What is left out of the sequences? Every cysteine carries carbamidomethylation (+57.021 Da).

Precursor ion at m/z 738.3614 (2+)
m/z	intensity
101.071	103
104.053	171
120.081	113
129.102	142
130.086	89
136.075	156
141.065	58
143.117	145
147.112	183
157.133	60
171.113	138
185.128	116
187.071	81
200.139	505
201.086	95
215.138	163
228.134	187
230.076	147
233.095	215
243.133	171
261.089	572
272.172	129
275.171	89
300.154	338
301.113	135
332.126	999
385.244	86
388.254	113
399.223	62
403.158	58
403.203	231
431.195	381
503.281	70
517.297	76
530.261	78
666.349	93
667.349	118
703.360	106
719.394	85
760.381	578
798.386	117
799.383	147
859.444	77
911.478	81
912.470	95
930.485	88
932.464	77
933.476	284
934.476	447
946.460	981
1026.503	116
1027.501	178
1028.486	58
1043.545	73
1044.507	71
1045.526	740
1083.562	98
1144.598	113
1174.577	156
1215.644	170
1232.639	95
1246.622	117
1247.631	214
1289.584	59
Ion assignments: 147.112 (y1 +K); 275.171 (y3 +GA); 388.254 (y4 +L); 517.297 (y5 +E); 703.360 (y7 +GE); 760.381 (y8 +G); 946.460 (y9 +W); 1045.526 (y10 +V); 1144.598 (y11 +V); 1215.644 (y12 +A); 261.089 (b2 +ME); 332.126 (b3 +A); 431.195 (b4 +V); 530.261 (b5 +V); 129.102 (y1-H2O); 130.086 (y1-NH3); 200.139 (y2-H2O); 233.095 (a2); 403.203 (a4); 143.117 (AV-CO internal); 171.113 (AV internal); 187.071 (GE internal); 201.086 (EA internal); 215.138 (EL-CO internal); 243.133 (EL internal); 300.154 (EAV internal); 399.223 (EAVV internal); 104.053 (imm. M)
ID: MEAVVWGGEELGAK
Est. probability: 0.99
Mass error: -3.0 ppm; Share of listed intensity explained: 64%; Cleavages seen: 10 of 13; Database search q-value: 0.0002; Protein match: Elongation factor G, chloroplastic (AXG93_4577s1040, A0A176W5Y1); Protein's organism: Marchantia polymorpha; Neutral mass: 1474.708 Da

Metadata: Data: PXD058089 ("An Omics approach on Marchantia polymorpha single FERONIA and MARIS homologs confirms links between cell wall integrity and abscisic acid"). Species of origin: Marchantia polymorpha. Sample details: run type: fraction series; material: thallus with rhizoids; pooled conditions: Tak-1, Tak-2, Mpfer-1, Mpmri-1; extract: strong cation exchange fractionation; fraction: SCX fraction 5. Enzymatic digestion was performed using trypsin. MS instrument: Q Exactive Plus | fragmentation: HCD.